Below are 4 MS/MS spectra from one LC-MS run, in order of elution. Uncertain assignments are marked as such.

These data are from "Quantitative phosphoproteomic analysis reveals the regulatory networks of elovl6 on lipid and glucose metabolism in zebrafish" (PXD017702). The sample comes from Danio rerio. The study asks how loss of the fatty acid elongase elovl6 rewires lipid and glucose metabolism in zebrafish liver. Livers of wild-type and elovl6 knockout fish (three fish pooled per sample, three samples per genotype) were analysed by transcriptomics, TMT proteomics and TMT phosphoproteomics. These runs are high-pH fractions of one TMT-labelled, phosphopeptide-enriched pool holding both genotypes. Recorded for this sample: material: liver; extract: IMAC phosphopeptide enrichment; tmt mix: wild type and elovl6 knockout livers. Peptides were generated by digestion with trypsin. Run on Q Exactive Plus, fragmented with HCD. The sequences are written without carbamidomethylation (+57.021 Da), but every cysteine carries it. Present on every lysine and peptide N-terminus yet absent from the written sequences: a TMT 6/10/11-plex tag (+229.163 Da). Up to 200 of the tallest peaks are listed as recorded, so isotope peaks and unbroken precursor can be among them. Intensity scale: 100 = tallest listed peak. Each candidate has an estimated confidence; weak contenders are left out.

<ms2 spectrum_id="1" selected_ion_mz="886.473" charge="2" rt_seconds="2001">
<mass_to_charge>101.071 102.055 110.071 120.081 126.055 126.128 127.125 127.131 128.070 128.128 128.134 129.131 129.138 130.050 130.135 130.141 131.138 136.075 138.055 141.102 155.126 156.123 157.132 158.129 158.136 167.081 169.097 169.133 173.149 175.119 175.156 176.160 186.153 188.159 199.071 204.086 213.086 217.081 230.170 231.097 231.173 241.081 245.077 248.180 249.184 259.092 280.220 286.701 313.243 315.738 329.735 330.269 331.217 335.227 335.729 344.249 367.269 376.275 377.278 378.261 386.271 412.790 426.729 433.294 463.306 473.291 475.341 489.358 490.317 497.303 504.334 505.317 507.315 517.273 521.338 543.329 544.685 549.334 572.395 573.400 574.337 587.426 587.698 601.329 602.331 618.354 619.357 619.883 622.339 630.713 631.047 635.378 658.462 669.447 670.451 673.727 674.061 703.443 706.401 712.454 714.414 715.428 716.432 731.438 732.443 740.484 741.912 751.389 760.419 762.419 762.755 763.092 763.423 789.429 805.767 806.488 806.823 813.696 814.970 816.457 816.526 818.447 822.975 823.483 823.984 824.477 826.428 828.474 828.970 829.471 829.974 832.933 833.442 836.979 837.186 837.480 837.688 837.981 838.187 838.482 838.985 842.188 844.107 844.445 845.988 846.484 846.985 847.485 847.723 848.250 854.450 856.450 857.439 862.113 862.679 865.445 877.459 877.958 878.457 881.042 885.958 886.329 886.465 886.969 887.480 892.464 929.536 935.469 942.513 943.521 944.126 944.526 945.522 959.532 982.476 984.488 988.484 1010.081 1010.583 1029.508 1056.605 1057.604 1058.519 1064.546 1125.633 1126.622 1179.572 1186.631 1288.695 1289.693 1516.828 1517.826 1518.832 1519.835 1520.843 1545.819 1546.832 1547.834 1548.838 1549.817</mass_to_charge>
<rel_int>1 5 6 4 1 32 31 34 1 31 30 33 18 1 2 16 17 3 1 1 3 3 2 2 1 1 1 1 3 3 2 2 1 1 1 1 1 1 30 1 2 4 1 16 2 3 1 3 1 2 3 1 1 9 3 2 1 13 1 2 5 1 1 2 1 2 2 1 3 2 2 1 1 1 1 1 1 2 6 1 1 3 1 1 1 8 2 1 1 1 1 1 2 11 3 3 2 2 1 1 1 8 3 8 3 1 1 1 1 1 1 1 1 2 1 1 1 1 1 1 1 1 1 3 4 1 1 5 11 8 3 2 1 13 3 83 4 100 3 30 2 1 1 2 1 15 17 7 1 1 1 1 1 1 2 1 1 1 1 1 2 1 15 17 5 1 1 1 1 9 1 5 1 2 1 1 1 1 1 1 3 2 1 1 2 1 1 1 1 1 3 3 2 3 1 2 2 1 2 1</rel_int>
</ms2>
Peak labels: 376.275 -> y1+ +K, 433.294 -> y2+ +G, 490.317 -> y3+ +G, 715.428 -> y5+ +PQ, 943.521 -> y7+ +PM, 1056.605 -> y8+ +L, 386.271 -> b1+ +R, 549.334 -> b2+ +Y, 473.291 -> y3-NH3+, 1125.633 -> y9-H3PO4+, 1288.695 -> y10-H3PO4+, 618.354 -> b3-H3PO4+, 731.438 -> b4-H3PO4+, 959.532 -> b6-H3PO4+, 521.338 -> a2+, 837.480 -> p-H3PO4++, 877.459 -> p-H2O++, 877.958 -> p-NH3++, 886.465 -> p++, 101.071 -> imm. Q, 136.075 -> imm. Y, 230.170 -> whole tag, 126.128 -> tag reporter, 127.125 -> tag reporter, 127.131 -> tag reporter, 128.128 -> tag reporter, 128.134 -> tag reporter, 129.131 -> tag reporter, 129.138 -> tag reporter, 130.135 -> tag reporter, 130.141 -> tag reporter, 131.138 -> tag reporter, 231.173 -> whole tag isotope, 377.278 -> y1+ isotope, 619.357 -> b3-H3PO4+ isotope, 716.432 -> y5+ isotope, 732.443 -> b4-H3PO4+ isotope, 837.981 -> p-H3PO4++ isotope, 838.482 -> p-H3PO4++ 2nd isotope, 838.985 -> p-H3PO4++ 3rd isotope, 878.457 -> p-NH3++ isotope, 886.969 -> p++ isotope, 944.526 -> y7+ isotope, 945.522 -> y7+ 2nd isotope, 1057.604 -> y8+ isotope, 1289.693 -> y10-H3PO4+ isotope
ID: RYS[+79.9663]LPMPQGGK (99%)
Elemental formula: C70[13C]8H129N18[15N]2O22PS; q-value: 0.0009; Observed mass: 1770.931 Da; Order not shown by the fragments: P5-M6, P7-Q8

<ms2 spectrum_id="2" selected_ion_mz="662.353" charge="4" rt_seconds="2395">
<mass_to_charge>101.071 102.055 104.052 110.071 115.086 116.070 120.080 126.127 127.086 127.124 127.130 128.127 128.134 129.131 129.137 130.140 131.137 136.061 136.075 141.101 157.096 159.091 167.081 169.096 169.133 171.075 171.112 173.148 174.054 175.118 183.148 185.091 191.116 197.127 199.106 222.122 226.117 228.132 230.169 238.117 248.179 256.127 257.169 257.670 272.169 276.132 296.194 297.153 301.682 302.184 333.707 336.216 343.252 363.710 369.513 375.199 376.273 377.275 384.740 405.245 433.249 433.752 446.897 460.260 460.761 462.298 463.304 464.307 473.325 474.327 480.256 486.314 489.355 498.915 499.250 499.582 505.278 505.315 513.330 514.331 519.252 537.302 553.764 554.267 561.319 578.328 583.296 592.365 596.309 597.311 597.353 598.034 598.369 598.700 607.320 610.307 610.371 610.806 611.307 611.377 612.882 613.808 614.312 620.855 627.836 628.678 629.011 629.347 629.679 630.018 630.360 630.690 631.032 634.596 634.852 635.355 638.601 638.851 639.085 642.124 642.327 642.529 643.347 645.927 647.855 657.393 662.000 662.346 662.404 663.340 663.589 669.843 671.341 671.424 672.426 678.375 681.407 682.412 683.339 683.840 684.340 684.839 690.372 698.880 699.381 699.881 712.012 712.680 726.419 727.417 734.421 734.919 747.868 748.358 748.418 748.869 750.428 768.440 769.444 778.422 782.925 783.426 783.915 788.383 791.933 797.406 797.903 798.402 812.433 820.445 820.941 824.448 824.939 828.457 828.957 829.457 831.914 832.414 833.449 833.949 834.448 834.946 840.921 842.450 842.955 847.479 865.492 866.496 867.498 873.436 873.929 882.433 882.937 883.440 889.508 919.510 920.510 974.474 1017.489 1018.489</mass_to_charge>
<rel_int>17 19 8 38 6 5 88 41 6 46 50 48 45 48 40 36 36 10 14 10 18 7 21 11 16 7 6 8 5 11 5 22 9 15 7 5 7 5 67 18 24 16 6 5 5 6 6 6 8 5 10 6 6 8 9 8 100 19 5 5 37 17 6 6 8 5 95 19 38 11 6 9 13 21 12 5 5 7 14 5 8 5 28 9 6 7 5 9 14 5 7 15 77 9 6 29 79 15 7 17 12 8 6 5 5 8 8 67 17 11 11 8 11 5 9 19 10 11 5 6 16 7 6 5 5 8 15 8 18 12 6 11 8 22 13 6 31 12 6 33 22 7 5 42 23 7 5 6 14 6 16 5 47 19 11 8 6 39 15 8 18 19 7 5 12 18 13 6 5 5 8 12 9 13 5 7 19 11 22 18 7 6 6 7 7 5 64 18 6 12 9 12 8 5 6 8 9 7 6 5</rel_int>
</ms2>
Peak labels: 376.273 -> y1+ +K, 463.304 -> y2+ +S, 610.371 -> y3+ +F, 681.407 -> y4+ +A, 768.440 -> y5+ +S, 865.492 -> y6+ +P, 433.249 -> y6++, 657.393 -> b3+ +RRD, 553.764 -> b7++, 369.513 -> b7+++, 610.307 -> b8++ +L, 683.840 -> b9++ +F, 747.868 -> b10++ +Q, 498.915 -> b10+++, 797.406 -> b11++ +V, 840.921 -> b12++ +S, 592.365 -> y3-H2O+, 750.428 -> y5-H2O+, 847.479 -> y6-H2O+, 726.419 -> b4-H3PO4+, 363.710 -> b4-H3PO4++, 561.319 -> b8-H3PO4++, 634.852 -> b9-H3PO4++, 698.880 -> b10-H3PO4++, 748.418 -> b11-H3PO4++, 791.933 -> b12-H3PO4++, 831.914 -> b12-H2O++, 842.450 -> b13-H3PO4++, 882.433 -> b13-H2O++, 974.474 -> b15-H2O++, 662.346 -> p++++, 157.096 -> int PS-CO, 167.081 -> int PS-H2O, 171.112 -> int TP-CO, 185.091 -> int PS, 199.106 -> int TP, 228.132 -> int QV, 238.117 -> int PSA-H2O, 256.127 -> int PSA, 276.132 -> int FQ, 375.199 -> int FQV, 101.071 -> imm. Q, 120.080 -> imm. F, 230.169 -> whole tag, 126.127 -> tag reporter, 127.124 -> tag reporter, 127.130 -> tag reporter, 128.127 -> tag reporter, 128.134 -> tag reporter, 129.131 -> tag reporter, 129.137 -> tag reporter, 130.140 -> tag reporter, 131.137 -> tag reporter, 377.275 -> y1+ isotope, 433.752 -> y6++ isotope, 464.307 -> y2+ isotope, 499.250 -> b10+++ isotope, 499.582 -> b10+++ 2nd isotope, 554.267 -> b7++ isotope, 610.806 -> b8++ isotope, 611.307 -> b8++ 2nd isotope, 611.377 -> y3+ isotope, 682.412 -> y4+ isotope, 684.340 -> b9++ isotope, 684.839 -> b9++ 2nd isotope, 699.381 -> b10-H3PO4++ isotope, 699.881 -> b10-H3PO4++ 2nd isotope, 727.417 -> b4-H3PO4+ isotope, 769.444 -> y5+ isotope, 797.903 -> b11++ isotope, 798.402 -> b11++ 2nd isotope, 832.414 -> b12-H2O++ isotope, 842.955 -> b13-H3PO4++ isotope, 866.496 -> y6+ isotope, 867.498 -> y6+ 2nd isotope, 882.937 -> b13-H2O++ isotope, 883.440 -> b13-H2O++ 2nd isotope
ID: RRDS[+79.9663]PGQLFQVSTPSAFSK (99%)
Elemental formula: C108[13C]8H187N30[15N]2O36P; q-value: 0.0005; Observed mass: 2645.383 Da; Order not shown by the fragments: R1-D3, S4-Q7

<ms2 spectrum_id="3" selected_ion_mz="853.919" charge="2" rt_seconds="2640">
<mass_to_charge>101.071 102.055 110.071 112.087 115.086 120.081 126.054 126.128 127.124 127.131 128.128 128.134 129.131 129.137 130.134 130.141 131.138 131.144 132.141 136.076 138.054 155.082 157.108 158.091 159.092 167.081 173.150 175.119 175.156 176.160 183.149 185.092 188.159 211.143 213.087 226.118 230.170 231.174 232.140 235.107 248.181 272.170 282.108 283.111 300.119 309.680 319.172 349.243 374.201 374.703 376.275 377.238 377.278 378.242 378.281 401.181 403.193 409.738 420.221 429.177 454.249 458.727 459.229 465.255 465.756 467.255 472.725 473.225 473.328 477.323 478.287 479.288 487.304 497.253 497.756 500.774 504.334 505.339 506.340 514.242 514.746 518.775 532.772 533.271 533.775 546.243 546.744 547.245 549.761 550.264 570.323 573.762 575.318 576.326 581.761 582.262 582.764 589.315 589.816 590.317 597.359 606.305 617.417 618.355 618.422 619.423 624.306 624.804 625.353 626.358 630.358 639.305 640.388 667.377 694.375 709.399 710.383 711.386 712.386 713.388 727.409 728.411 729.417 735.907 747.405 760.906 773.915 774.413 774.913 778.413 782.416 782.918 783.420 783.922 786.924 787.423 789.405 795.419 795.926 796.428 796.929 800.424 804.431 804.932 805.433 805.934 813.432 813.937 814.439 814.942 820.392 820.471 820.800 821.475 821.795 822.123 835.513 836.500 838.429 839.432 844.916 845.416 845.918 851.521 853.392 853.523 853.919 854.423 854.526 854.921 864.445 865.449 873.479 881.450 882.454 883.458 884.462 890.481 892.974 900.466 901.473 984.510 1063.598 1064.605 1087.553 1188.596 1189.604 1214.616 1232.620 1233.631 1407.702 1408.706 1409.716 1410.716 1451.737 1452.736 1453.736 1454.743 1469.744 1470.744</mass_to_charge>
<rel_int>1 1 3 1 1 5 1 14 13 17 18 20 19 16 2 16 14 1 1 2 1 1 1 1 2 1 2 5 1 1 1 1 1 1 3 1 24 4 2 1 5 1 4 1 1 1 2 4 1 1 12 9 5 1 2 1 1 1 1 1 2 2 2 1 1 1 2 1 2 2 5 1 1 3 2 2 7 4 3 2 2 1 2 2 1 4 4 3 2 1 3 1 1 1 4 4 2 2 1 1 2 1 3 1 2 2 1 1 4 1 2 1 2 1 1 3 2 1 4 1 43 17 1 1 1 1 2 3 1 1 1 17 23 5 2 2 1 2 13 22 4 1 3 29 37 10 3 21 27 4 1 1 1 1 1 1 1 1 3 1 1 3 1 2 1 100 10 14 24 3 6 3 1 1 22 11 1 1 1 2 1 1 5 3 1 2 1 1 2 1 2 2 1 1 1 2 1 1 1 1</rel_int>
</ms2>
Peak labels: 175.119 -> y1+ +R, 232.140 -> y2+ +G, 319.172 -> y3+ +S, 420.221 -> y4+ +T, 630.358 -> y6+ +PL, 727.409 -> y7+ +P, 377.238 -> b1+ +F, 478.287 -> b2+ +T, 625.353 -> b3+ +F, 712.386 -> b4+ +S, 813.432 -> b5+ +T, 157.108 -> y1-H2O+, 158.091 -> y1-NH3+, 403.193 -> y4-NH3+, 709.399 -> y7-H2O+, 710.383 -> y7-NH3+, 796.428 -> y8-H3PO4+, 984.510 -> y10-H3PO4+, 1232.620 -> y12-H3PO4+, 694.375 -> b4-H2O+, 795.419 -> b5-H2O+, 882.454 -> b6-H3PO4+, 349.243 -> a1+, 597.359 -> a3+, 804.932 -> p-H3PO4++, 844.916 -> p-H2O++, 853.919 -> p++, 112.087 -> imm. R-NH3, 120.081 -> imm. F, 230.170 -> whole tag, 126.128 -> tag reporter, 127.124 -> tag reporter, 127.131 -> tag reporter, 128.128 -> tag reporter, 128.134 -> tag reporter, 129.131 -> tag reporter, 129.137 -> tag reporter, 130.134 -> tag reporter, 130.141 -> tag reporter, 131.138 -> tag reporter, 131.144 -> tag reporter, 132.141 -> tag reporter isotope, 231.174 -> whole tag isotope, 378.242 -> b1+ isotope, 479.288 -> b2+ isotope, 626.358 -> b3+ isotope, 711.386 -> y7-NH3+ isotope, 713.388 -> b4+ isotope, 728.411 -> y7+ isotope, 729.417 -> y7+ 2nd isotope, 805.433 -> p-H3PO4++ isotope, 805.934 -> p-H3PO4++ 2nd isotope, 854.423 -> p++ isotope, 854.921 -> p++ 2nd isotope, 883.458 -> b6-H3PO4+ isotope, 884.462 -> b6-H3PO4+ 2nd isotope, 1233.631 -> y12-H3PO4+ isotope
ID: FTFSTS[+79.9663]PPLTSGR (95%)
Elemental formula: C71[13C]4H117N17[15N]O25P; Observed mass: 1705.823 Da; Order not shown by the fragments: P8-L9

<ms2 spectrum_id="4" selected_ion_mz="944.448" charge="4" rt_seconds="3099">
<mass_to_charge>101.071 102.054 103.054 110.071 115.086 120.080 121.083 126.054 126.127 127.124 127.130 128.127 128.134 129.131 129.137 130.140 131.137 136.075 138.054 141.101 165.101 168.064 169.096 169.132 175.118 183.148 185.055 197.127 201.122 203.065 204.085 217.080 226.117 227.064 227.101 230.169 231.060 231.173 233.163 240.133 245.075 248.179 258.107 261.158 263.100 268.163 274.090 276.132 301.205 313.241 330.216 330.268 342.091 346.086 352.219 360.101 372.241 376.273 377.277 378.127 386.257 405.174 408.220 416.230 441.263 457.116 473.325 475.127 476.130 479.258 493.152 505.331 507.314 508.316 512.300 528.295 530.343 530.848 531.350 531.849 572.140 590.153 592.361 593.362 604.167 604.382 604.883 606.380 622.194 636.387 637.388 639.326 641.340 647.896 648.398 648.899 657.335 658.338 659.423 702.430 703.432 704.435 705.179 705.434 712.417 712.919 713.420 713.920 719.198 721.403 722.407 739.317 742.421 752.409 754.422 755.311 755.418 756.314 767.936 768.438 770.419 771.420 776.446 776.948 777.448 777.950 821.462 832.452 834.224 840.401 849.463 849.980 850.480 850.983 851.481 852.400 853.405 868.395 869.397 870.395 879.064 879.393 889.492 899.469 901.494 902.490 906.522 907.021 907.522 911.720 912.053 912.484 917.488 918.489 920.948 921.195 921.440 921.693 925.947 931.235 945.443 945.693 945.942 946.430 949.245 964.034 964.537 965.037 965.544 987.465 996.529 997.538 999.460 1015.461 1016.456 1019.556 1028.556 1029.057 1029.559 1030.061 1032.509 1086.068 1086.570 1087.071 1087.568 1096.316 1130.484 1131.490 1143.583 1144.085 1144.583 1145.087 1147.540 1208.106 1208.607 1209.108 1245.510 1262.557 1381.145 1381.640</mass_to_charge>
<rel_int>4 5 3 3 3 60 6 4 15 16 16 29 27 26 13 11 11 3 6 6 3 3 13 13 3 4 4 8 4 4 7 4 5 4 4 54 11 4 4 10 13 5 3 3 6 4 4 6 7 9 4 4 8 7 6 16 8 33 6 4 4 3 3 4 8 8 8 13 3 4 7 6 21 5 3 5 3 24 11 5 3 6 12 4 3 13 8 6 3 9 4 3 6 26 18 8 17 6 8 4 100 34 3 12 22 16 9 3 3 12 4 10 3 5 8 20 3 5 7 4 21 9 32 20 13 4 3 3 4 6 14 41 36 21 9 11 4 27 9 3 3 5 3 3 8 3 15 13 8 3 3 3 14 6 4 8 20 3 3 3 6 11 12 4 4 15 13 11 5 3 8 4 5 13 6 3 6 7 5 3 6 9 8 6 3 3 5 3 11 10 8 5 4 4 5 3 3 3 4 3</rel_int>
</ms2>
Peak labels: 376.273 -> y1+ +K, 507.314 -> y2+ +M, 606.380 -> y3+ +V, 703.432 -> y4+ +P, 352.219 -> y4++, 530.848 -> y5++ +K, 604.382 -> y6++ +F, 647.896 -> y7++ +S, 712.417 -> y8++ +E, 776.446 -> y9++ +Q, 849.980 -> y10++ +F, 906.522 -> y11++ +L, 964.034 -> y12++ +D, 1028.556 -> y13++ +E, 1086.068 -> y14++ +D, 1143.583 -> y15++ +D, 1208.106 -> y16++ +E, 301.205 -> b1+ +A, 372.241 -> b2+ +A, 755.311 -> b5+ +S[+79.9663]SE, 868.395 -> b6+ +L, 1015.461 -> b7+ +F, 1130.484 -> b8+ +D, 1245.510 -> b9+ +D, 767.936 -> y9-NH3++, 1019.556 -> y13-H2O++, 441.263 -> b3-H3PO4+, 528.295 -> b4-H3PO4+, 657.335 -> b5-H3PO4+, 770.419 -> b6-H3PO4+, 917.488 -> b7-H3PO4+, 1032.509 -> b8-H3PO4+, 1147.540 -> b9-H3PO4+, 1262.557 -> b10-H3PO4+, 840.401 -> a6+, 987.465 -> a7+, 169.132 -> int PV-CO, 197.127 -> int PV, 203.065 -> int DD-CO, 217.080 -> int SE, 227.064 -> int DE-H2O, 231.060 -> int DD, 233.163 -> int LF-CO, 245.075 -> int DE, 258.107 -> int QE, 261.158 -> int LF, 263.100 -> int FD, 276.132 -> int FQ, 342.091 -> int DDE-H2O, 346.086 -> int DDD, 360.101 -> int DDE, 378.127 -> int FDD, 405.174 -> int FQE, 475.127 -> int DDDE, 493.152 -> int FDDD, 505.331 -> int FK, 592.361 -> int SFK, 721.403 -> int ESFK, 101.071 -> imm. Q, 102.054 -> imm. E, 120.080 -> imm. F, 230.169 -> whole tag, 126.127 -> tag reporter, 127.124 -> tag reporter, 127.130 -> tag reporter, 128.127 -> tag reporter, 128.134 -> tag reporter, 129.131 -> tag reporter, 129.137 -> tag reporter, 130.140 -> tag reporter, 131.137 -> tag reporter, 121.083 -> imm. F isotope, 231.173 -> whole tag isotope, 377.277 -> y1+ isotope, 476.130 -> int DDDE isotope, 508.316 -> y2+ isotope, 531.350 -> y5++ isotope, 531.849 -> y5++ 2nd isotope, 593.362 -> int SFK isotope, 604.883 -> y6++ isotope, 648.398 -> y7++ isotope, 648.899 -> y7++ 2nd isotope, 658.338 -> b5-H3PO4+ isotope, 704.435 -> y4+ isotope, 705.434 -> y4+ 2nd isotope, 712.919 -> y8++ isotope, 713.420 -> y8++ 2nd isotope, 713.920 -> y8++ 3rd isotope, 722.407 -> int ESFK isotope, 756.314 -> b5+ isotope, 768.438 -> y9-NH3++ isotope, 771.420 -> b6-H3PO4+ isotope, 776.948 -> y9++ isotope, 777.448 -> y9++ 2nd isotope, 777.950 -> y9++ 3rd isotope, 850.480 -> y10++ isotope, 850.983 -> y10++ 2nd isotope, 851.481 -> y10++ 3rd isotope, 869.397 -> b6+ isotope, 870.395 -> b6+ 2nd isotope, 907.021 -> y11++ isotope, 907.522 -> y11++ 2nd isotope, 918.489 -> b7-H3PO4+ isotope, 964.537 -> y12++ isotope, 965.037 -> y12++ 2nd isotope, 965.544 -> y12++ 3rd isotope, 1016.456 -> b7+ isotope, 1029.057 -> y13++ isotope, 1029.559 -> y13++ 2nd isotope, 1030.061 -> y13++ 3rd isotope, 1086.570 -> y14++ isotope, 1087.071 -> y14++ 2nd isotope, 1087.568 -> y14++ 3rd isotope, 1131.490 -> b8+ isotope, 1144.085 -> y15++ isotope, 1144.583 -> y15++ 2nd isotope, 1145.087 -> y15++ 3rd isotope, 1208.607 -> y16++ isotope, 1209.108 -> y16++ 2nd isotope
ID: AAS[+79.9663]SELFDDDEDDEDLFQESFKPVMK (75%); AASS[+79.9663]ELFDDDEDDEDLFQESFKPVMK (20%)
The doubt is over which residue is modified.
Observed mass: 3773.763 Da